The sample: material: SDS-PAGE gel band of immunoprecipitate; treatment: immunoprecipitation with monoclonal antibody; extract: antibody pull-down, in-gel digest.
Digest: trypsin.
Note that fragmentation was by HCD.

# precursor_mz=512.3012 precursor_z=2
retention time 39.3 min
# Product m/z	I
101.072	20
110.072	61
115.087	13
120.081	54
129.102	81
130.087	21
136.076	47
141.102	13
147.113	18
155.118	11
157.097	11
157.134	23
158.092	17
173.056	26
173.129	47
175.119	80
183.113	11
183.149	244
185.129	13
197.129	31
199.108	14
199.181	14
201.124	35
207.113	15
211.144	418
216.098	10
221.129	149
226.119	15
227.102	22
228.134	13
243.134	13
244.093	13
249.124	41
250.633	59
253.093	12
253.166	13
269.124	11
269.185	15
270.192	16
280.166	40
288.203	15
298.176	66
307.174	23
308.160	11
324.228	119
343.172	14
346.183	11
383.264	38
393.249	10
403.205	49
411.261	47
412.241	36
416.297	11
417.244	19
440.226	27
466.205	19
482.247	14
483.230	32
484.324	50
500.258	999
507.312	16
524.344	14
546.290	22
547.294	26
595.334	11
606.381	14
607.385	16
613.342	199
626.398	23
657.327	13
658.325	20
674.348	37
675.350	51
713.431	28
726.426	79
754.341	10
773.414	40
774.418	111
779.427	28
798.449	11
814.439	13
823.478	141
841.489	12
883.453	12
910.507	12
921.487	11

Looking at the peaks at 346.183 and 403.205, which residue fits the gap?
The gap is 57.022, which matches glycine (G), residue mass 57.021.

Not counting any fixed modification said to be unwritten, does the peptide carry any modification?
Negative.

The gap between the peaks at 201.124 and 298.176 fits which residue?
With a residue mass of 97.053, proline (P) matches the gap of 97.052.

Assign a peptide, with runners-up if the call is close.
{"LSPLLPGGGGR": 0.99}

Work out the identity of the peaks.
158.092: y1-NH3, 173.129: a2, 175.119: y1, 183.113: b2-H2O, 183.149: int. PL-CO, 201.124: b2, 211.144: int. PL, 250.633: y6^2, 269.124: int. PGGG, 280.166: b3-H2O, 298.176: b3, 307.174: y7^2, 324.228: int. PLL, 346.183: y4, 383.264: a4, 393.249: b4-H2O, 403.205: y5, 411.261: b4, 412.241: y9^2, 483.230: y6-NH3, 500.258: y6, 524.344: b5, 613.342: y7, 726.426: y8, 823.478: y9, 910.507: y10
Likely interfering peptide: TFVQELER, 2+, precursor 511.27. Ions: 249.124: b2, 417.244: y3, 546.290: y4, 674.348: y5, 773.414: y6